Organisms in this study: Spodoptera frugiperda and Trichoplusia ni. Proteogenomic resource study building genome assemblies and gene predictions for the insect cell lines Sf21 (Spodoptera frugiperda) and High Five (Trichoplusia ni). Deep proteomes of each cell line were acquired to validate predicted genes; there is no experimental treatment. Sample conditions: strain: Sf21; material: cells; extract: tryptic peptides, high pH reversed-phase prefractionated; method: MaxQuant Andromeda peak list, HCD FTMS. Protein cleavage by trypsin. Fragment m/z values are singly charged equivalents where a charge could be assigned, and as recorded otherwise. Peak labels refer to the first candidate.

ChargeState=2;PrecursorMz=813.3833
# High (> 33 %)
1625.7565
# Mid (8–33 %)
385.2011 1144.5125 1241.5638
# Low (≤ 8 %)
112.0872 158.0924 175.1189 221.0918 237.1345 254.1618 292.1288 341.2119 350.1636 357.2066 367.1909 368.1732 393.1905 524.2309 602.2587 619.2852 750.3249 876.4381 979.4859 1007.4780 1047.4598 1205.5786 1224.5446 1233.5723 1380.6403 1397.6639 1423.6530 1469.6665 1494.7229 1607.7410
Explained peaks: 175.12 -> y1, 393.19 -> y3, 619.29 -> y5, 750.32 -> y6, 1047.46 -> y9, 524.23 -> y9++, 1144.51 -> y10, 1241.56 -> y11, 1397.66 -> y12, 1494.72 -> y13, 385.20 -> b3, 876.44 -> b8, 1007.48 -> b9, 1233.57 -> b11, 158.09 -> y1-NH3, 602.26 -> y5-NH3, 1224.54 -> y11-NH3, 1380.64 -> y12-NH3, 367.19 -> b3-H2O, 368.17 -> b3-NH3, 357.21 -> a3, 979.49 -> a9, 1205.58 -> a11, 1625.76 -> prec, 254.16 -> int(PR), 112.09 -> immonium R-NH3
Peptide: MPRPPPAEMPESMR
Conf.: 0.99
Mods: none
Bonds covered: 9 of 13
Neutral mass: 1624.752 Da